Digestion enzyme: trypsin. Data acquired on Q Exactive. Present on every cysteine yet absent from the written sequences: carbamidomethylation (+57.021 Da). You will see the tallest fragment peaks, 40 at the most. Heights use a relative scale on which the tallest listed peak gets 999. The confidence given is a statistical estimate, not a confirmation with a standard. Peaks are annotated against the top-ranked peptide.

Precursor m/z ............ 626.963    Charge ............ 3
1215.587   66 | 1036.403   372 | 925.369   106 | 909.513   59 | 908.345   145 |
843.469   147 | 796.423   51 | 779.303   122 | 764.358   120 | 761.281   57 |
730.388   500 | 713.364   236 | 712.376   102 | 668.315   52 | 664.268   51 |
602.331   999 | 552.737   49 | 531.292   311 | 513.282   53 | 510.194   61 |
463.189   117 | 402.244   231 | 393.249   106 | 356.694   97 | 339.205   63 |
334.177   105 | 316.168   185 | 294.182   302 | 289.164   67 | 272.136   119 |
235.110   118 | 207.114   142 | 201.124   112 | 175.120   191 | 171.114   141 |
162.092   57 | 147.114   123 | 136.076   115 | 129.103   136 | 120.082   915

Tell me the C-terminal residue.
Residue: arginine (R).

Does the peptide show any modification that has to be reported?
None.

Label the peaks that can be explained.
602.331 y5; 120.082 F immonium; 730.388 y6; 1036.403 b8; 531.292 y4; 713.364 y6-NH3; 402.244 y3; 175.120 y1; 843.469 y7; 908.345 b7; 207.114 a2; 779.303 b6; 272.136 y2-NH3; 235.110 b2; 136.076 Y immonium; 712.376 y6-H2O; 356.694 y6-H2O²⁺; 289.164 y2; 1215.587 y10; 510.194 b8-NH3²⁺; 761.281 b6-H2O; 513.282 y4-H2O; 668.315 y11-NH3²⁺; 664.268 b5

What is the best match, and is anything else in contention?
#1 FSEYHDEQLQAELNR (confident)

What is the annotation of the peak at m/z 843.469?
The identity of the m/z 843.469 peak is y7: the last 7 residues (LQAELNR), charge 1+.

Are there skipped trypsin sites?
None were missed.